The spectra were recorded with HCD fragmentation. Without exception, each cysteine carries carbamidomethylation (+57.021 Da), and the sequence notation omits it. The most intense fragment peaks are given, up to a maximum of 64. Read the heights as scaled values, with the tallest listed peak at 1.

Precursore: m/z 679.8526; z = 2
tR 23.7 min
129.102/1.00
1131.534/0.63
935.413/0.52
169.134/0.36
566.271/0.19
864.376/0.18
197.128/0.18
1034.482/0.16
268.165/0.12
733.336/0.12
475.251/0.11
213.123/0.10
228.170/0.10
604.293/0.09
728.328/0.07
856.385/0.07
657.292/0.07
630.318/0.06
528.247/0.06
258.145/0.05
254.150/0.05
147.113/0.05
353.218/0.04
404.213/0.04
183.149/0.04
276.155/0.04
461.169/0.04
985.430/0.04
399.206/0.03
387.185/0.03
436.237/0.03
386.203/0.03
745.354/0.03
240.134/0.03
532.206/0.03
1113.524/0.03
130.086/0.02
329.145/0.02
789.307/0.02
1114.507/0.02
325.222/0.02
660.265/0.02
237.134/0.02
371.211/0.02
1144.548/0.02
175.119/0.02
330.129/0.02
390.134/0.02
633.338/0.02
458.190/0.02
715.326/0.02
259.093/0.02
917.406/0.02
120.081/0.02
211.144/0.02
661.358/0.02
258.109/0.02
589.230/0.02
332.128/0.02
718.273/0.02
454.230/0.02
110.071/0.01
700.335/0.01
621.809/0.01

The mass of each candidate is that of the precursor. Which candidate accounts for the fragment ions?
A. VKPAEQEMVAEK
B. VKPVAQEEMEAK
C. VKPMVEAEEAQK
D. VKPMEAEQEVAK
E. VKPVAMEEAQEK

Which one? E, VKPVAMEEAQEK. The b and y ions that match come to 8 for A, 9 for B, 9 for C, 7 for D and 14 for E.

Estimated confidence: 0.99
Interpreted peaks:
mz,ion
129.102,y1-H2O
130.086,y1-NH3
147.113,y1
169.134,int. PV-CO
197.128,int. PV
211.144,b2-NH3
228.170,b2
258.109,int. QE
258.145,y2-H2O
259.093,int. EE
268.165,int. PVA
276.155,y2
325.222,b3
329.145,int. EAQ
330.129,int. EEA
332.128,int. AME
386.203,y3-H2O
387.185,y3-NH3
390.134,int. MEE
399.206,int. PVAM
404.213,y3
458.190,int. EEAQ
461.169,int. AMEE
475.251,y4
528.247,int. PVAME
566.271,y10^2
604.293,y5
621.809,y11-NH3^2
630.318,y11^2
657.292,int. PVAMEE
715.326,y6-H2O
733.336,y6
864.376,y7
917.406,y8-H2O
935.413,y8
1034.482,y9
1113.524,y10-H2O
1114.507,y10-NH3
1131.534,y10